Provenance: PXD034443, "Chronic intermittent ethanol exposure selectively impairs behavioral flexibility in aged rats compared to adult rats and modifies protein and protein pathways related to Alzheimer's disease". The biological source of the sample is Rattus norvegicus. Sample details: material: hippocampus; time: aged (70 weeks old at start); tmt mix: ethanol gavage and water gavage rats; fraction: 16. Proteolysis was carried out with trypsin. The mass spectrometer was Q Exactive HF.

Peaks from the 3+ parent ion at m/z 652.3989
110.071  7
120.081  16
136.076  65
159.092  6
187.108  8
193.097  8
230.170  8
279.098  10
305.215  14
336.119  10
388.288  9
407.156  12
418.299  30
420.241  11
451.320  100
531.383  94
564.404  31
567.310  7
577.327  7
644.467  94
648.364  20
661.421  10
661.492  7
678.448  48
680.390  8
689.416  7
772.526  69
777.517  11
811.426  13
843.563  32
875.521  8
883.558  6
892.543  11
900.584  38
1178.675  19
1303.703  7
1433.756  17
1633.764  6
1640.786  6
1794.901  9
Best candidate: [+304.2071]-LLIQAGYDVNIK[+304.2071]
ID confidence: high
Chemical formula: C78[13C]14H153N17[15N]4O24 | Calculated monoisotopic mass: 1954.1748 Da | Explained intensity: 79% | Bonds covered: 11 of 11 | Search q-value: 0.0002 | From protein: Protein phosphatase 1 regulatory subunit 12A (Ppp1r12a, Q10728) | Location: 217-228 | Organism: Rattus norvegicus
Fragment ions: 451.32 = y1+ +K[+304.2071], 564.40 = y2+ +I, 678.45 = y3+ +N, 777.52 = y4+ +V, 892.54 = y5+ +D, 418.30 = b1+ +[+304.2071]-L, 531.38 = b2+ +L, 644.47 = b3+ +I, 772.53 = b4+ +Q, 843.56 = b5+ +A, 900.58 = b6+ +G, 1178.68 = b8+ +YD, 661.42 = y3-NH3+, 875.52 = y5-NH3+, 883.56 = b6-NH3+, 279.10 = internal YD, 336.12 = internal GYD, 407.16 = internal AGYD, 136.08 = imm. Y, 305.22 = tag ion